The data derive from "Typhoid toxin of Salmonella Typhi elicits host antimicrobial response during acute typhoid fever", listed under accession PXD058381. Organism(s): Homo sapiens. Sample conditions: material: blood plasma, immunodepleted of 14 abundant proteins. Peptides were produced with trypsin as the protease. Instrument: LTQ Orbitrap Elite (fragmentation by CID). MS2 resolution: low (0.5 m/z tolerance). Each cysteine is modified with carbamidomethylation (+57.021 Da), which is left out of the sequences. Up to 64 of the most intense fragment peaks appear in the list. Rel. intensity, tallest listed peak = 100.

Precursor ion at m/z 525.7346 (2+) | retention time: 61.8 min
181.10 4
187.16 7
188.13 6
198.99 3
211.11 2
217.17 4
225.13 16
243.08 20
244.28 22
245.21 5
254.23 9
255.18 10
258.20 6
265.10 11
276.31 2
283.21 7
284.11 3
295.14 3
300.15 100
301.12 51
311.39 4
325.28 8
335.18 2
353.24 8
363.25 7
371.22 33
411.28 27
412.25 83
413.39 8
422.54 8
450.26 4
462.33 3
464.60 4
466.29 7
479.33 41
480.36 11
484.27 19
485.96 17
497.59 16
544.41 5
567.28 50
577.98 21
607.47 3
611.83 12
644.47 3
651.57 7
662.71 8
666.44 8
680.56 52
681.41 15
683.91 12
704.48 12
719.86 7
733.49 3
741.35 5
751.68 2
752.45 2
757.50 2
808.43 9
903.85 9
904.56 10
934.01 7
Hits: {"(fo)-VDGALCMEK": "probable, 90%"}
Modifications: formylation on the N-terminus
Elemental formula: C42H71N11O16S2
Theoretical neutral mass: 1049.4522 Da
Mass error: +2.4 ppm
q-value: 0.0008
From protein: Hemopexin (HPX, P02790)
Residues: 403-411
Fragment annotation: [(225.13, "b(2)-H2O"), (243.08, "b(2)"), (258.20, "y(2)-H2O"), (276.31, "y(2)"), (300.15, "b(3)"), (353.24, "b(4)-H2O"), (371.22, "b(4)"), (462.33, "y(8)++"), (466.29, "b(5)-H2O"), (484.27, "b(5)"), (567.28, "y(4)"), (680.56, "y(5)"), (681.41, "y(5) isotope"), (757.50, "b(7)-H2O"), (808.43, "y(7)")]